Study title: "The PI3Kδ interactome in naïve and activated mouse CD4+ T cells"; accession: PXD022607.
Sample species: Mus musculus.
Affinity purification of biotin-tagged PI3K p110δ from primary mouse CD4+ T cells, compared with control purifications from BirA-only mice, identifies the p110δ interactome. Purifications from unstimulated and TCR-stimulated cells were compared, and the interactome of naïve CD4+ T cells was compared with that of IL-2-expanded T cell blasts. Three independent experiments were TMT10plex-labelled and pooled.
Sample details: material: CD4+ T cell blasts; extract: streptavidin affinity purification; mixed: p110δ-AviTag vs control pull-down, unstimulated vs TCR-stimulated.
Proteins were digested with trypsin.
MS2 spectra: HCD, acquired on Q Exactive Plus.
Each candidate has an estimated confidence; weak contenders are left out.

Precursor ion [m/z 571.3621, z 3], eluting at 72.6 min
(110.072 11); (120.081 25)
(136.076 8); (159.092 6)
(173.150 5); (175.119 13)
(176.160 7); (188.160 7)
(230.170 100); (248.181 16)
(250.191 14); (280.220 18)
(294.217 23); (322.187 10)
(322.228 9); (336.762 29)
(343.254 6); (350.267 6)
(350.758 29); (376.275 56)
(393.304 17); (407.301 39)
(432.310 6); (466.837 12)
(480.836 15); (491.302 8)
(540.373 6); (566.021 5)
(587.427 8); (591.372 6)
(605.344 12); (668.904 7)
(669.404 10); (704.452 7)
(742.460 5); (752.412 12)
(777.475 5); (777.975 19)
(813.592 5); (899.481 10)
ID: [TMT6plex]-K[TMT6plex]ILFFNDK[TMT6plex]
Confidence in the match: 0.99
Formula: C74[13C]12H137N14[15N]3O18
Mass error: +0.2 ppm
Matched intensity: 59%
Protein match: General transcription factor IIE subunit 2 (Gtf2e2, Q9D902)
Position in protein: 200-207
Species: Mus musculus
Order taken from the database: none
Annotation: {"120.081": "imm. F", "230.170": "whole tag", "294.217": "b1 2+", "350.758": "b2 2+", "376.275": "y1", "407.301": "b3 2+", "480.836": "b4 2+", "491.302": "y2", "587.427": "b1", "605.344": "y3", "668.904": "b7 2+", "669.404": "b7 2+ isotope", "752.412": "y4", "813.592": "b3", "899.481": "y5"}